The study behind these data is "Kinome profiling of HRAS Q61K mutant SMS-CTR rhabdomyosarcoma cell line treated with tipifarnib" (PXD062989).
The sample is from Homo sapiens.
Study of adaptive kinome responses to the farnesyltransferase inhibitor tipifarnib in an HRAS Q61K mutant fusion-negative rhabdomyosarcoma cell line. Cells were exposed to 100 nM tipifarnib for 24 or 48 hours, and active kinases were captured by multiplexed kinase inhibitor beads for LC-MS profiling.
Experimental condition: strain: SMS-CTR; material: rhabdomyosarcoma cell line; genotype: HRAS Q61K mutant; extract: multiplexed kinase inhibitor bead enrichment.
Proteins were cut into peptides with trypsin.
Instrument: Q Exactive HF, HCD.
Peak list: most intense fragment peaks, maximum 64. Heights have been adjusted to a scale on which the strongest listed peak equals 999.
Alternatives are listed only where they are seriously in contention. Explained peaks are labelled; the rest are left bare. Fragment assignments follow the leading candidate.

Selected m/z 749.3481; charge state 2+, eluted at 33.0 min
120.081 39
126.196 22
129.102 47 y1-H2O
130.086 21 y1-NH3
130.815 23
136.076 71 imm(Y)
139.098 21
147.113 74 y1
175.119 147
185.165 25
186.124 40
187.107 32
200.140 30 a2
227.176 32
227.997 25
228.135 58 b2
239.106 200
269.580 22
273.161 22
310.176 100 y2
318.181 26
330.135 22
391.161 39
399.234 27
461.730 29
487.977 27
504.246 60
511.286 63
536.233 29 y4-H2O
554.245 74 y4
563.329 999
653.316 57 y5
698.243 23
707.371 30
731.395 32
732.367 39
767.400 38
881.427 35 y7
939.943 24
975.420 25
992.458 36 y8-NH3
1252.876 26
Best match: LNNM(ox)QDLVEDYK (near certain)
Modifications: oxidation on M4
Elemental formula: C63H100N16O24S
Calculated monoisotopic mass: 1496.6817 Da
Explained intensity: 22%
Bonds covered: 6 of 11
Protein: Keratin, type II cytoskeletal 2 epidermal (KRT2, P35908)
Position in protein: 254-265
Protein's organism: Homo sapiens
Specificity: one end was not made by the enzyme
Stretches of unproven order: L1-N2, N3-Q5, D6-L7, E9-D10